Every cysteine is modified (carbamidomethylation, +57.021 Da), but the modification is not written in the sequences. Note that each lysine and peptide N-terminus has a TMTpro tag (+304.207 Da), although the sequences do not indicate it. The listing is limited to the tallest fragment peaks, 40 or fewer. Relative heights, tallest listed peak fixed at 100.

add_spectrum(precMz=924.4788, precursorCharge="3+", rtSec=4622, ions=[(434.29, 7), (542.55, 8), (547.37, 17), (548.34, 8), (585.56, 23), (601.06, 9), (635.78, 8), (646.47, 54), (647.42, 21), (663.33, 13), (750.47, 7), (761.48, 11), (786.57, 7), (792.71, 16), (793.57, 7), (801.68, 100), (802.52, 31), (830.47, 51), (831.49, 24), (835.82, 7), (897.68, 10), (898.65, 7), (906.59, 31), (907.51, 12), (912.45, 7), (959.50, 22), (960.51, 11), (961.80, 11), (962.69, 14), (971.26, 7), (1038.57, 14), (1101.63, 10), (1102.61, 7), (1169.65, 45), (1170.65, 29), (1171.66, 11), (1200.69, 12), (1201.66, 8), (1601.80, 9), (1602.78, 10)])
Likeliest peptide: DGAVNGPSVVGDQTPIEPQTSIER picked at isotope +1 (90%)
Bond coverage: 8 of 23
From protein: Nuclear autoantigenic sperm protein (NASP, P49321)
Location: 377-400
Protein's organism: Homo sapiens
Precursor neutral mass: 2770.415 Da (M+1 peak)
Peak assignments: 830.47: y7; 959.50: y8; 1169.65: y10; 585.56: y10^2+; 635.78: y11^2+; 835.82: y15^2+; 548.34: b3; 761.48: b5; 1101.63: b9; 1200.69: b10; 601.06: b10^2+; 1601.80: b14; 801.68: b14^2+; 906.59: b16^2+; 971.26: b17^2+; 792.71: b14-18^2+; 897.68: b16-18^2+; 831.49: y7 iso1; 960.51: y8 iso1; 1102.61: b9 iso1; 1170.65: y10 iso1; 1201.66: b10 iso1; 1602.78: b14 iso1

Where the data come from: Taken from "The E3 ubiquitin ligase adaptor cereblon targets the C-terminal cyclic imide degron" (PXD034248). Material from Homo sapiens was analysed. Proteins were cut into peptides with trypsin. Fragmentation used: CID. Expect fragment mass errors of up to 0.5 m/z.